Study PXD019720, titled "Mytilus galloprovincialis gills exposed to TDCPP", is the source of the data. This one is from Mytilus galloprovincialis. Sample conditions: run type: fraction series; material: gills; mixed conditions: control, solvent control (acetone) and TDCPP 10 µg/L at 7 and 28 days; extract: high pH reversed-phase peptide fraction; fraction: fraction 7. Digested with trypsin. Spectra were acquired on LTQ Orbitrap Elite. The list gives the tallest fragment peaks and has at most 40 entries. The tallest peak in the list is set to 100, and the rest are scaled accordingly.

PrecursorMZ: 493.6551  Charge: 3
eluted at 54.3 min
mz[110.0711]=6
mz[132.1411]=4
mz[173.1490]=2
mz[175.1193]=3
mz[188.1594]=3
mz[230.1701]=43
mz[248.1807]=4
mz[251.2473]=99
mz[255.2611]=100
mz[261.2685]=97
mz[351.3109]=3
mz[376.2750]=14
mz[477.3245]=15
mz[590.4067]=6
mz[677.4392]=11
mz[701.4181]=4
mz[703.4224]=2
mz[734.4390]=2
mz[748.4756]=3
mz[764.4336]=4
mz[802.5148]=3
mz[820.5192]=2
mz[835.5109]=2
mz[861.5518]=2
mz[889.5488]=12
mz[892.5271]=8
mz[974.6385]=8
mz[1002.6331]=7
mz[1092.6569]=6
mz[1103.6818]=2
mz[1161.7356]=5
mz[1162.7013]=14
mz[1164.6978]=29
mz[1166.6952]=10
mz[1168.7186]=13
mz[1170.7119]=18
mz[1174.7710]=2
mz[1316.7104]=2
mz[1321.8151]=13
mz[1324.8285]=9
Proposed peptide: (tmt)-K(tmt)GSASITK(tmt) - 90%
Chemical formula: C57[13C]12H122N13[15N]3O18
Monoisotopic mass: 1477.9437 Da
Precursor mass error: -0.1 ppm
Bonds covered: 7 of 7
Residues the ladder does not order: none
Fragment assignments:
230.1701  cleaved tag
376.2750  y(1)
477.3245  y(2)
590.4067  y(3)
677.4392  y(4)
748.4756  y(5)
802.5148  b(4)
835.5109  y(6)
861.5518  a(5)
889.5488  b(5)
892.5271  y(7)
974.6385  a(6)
1002.6331  b(6)
1103.6818  b(7)